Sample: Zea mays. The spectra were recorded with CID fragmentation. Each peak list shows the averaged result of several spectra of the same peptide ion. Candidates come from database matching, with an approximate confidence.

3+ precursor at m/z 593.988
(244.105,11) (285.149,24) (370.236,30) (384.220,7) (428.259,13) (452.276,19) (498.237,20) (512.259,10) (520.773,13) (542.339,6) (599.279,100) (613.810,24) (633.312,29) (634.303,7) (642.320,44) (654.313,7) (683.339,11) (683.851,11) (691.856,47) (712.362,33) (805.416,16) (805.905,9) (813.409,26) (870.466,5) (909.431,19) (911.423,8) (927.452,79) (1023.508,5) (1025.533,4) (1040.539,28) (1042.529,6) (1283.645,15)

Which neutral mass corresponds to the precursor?
1778.942 Da, i.e. (m/z − 1.00728) × 3.

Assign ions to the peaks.
498.237: y4
599.279: y5 +T
712.362: y6 +L
813.409: y7 +T
927.452: y8 +N
1040.539: y9 +L
520.773: y9(2+)
613.810: y10(2+) +W
1283.645: y11 +G
642.320: y11(2+)
691.856: y12(2+) +V
805.416: y14(2+) +NI
285.149: b3 +GLN
909.431: y8-18
1023.508: y9-17
512.259: y9-17(2+)
633.312: y11-18(2+)
683.339: y12-17(2+)
244.105: int. GW
384.220: int. NIVG
683.851: y12-17(2+) 13C
805.905: y14(2+) 13C

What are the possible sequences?
GLNIVGWLNTLTGEHR (99%)

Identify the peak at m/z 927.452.
Identity of m/z 927.452: y8 - the last 8 residues (NTLTGEHR), charge 1+.

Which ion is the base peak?
That peak, m/z 599.279, is y5: the last 5 residues (TGEHR), charge 1+.

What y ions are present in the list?
y4, y5, y6, y7, y8, y9, y10, y11, y12 and y14.